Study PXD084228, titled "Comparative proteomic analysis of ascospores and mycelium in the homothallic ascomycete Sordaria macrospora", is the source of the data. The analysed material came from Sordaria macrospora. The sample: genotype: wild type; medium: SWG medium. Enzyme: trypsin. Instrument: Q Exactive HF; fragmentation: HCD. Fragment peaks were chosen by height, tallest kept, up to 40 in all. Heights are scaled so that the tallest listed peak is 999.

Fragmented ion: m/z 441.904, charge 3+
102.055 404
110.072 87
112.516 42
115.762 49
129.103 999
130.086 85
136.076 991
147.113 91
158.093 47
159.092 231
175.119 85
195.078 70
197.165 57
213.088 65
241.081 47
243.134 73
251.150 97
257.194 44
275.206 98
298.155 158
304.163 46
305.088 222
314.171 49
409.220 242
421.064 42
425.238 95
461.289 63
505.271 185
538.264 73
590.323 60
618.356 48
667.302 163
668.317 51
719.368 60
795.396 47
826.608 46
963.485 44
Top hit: KLEAYEEWKK (0.99)
Chemical formula: C62H94N14O18; Source protein: DEAD/DEAH box helicase (SMACR_01134, A0A8S8ZM46); Position in protein: 1146-1155; Measured neutral mass: 1322.690 Da; Residues the ladder does not order: K1-Y5
Explained peaks:
102.055 404 E immonium
110.072 87 unknown
112.516 42 unknown
115.762 49 unknown
129.103 999 y1-18
130.086 85 y1-17
136.076 991 Y immonium
147.113 91 y1
158.093 47 unknown
159.092 231 W immonium
175.119 85 unknown
195.078 70 unknown
197.165 57 unknown
213.088 65 unknown
241.081 47 unknown
243.134 73 unknown
251.150 97 unknown
257.194 44 y2-18
275.206 98 y2
298.155 158 unknown
304.163 46 unknown
305.088 222 unknown
314.171 49 int(LEA)
409.220 242 unknown
421.064 42 unknown
425.238 95 b4-17
461.289 63 y3
505.271 185 unknown
538.264 73 unknown
590.323 60 y4
618.356 48 unknown
667.302 163 unknown
668.317 51 unknown
719.368 60 y5
795.396 47 unknown
826.608 46 unknown
963.485 44 unknown